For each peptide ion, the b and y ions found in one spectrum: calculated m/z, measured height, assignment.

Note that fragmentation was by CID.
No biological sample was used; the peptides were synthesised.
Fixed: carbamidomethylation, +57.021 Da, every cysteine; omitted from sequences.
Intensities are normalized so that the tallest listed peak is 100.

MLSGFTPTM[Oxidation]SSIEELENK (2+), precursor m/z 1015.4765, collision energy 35
390.198  2% [y3]
503.282  5% [y4]
536.254  4% [b5]
632.325  6% [y5]
637.301  10% [b6]
697.329  10% [y12++]
747.853  10% [y13++]
761.368  9% [y6]
821.387  1% [y14++]
835.402  1% [b8]
849.898  5% [y15++]
874.452  3% [y7]
893.414  24% [y16++]
949.956  3% [y17++]
961.484  7% [y8]
982.437  6% [b9]
1048.516  11% [y9]
1156.501  1% [b11]
1195.551  4% [y10]
1269.585  3% [b12]
1296.599  3% [y11]
1393.651  100% [y12]
1398.628  4% [b13]
1494.699  33% [y13]
1527.671  3% [b14]
1640.755  4% [b15]
1641.768  4% [y14]
1698.789  2% [y15]
1769.797  3% [b16]
1785.821  2% [y16]
1883.840  1% [b17]

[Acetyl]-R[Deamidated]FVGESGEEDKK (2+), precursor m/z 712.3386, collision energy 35
200.103  1% [b1]
275.208  12% [y2]
347.171  18% [b2]
390.235  5% [y3]
446.240  7% [b3]
489.722  4% [y9++]
503.261  4% [b4]
519.277  7% [y4]
539.257  8% [y10++]
575.238  1% [b10++]
612.791  100% [y11++]
632.304  5% [b5]
639.286  2% [b11++]
648.320  5% [y5]
705.341  10% [y6]
719.336  2% [b6]
792.373  23% [y7]
905.400  2% [b8]
921.416  7% [y8]
978.437  62% [y9]
1034.443  1% [b9]
1077.506  22% [y10]
1149.469  3% [b10]
1224.574  42% [y11]
1277.564  4% [b11]

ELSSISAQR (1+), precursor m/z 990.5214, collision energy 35
303.178  1% [y2]
374.215  3% [y3]
417.198  2% [b4]
461.247  7% [y4]
530.282  3% [b5]
574.331  10% [y5]
617.314  1% [b6]
661.363  10% [y6]
688.351  2% [b7]
748.395  9% [y7]
816.410  3% [b8]
861.479  100% [y8]

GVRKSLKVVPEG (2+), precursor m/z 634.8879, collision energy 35
302.135  44% [y3]
313.198  1% [b3]
385.256  2% [b7++]
401.203  7% [y4]
434.790  3% [b8++]
484.324  21% [b9++]
532.851  8% [b10++]
597.372  20% [b11++]
606.377  1% [y11++]
769.504  6% [b7]
868.573  14% [b8]
956.578  1% [y9]
967.641  100% [b9]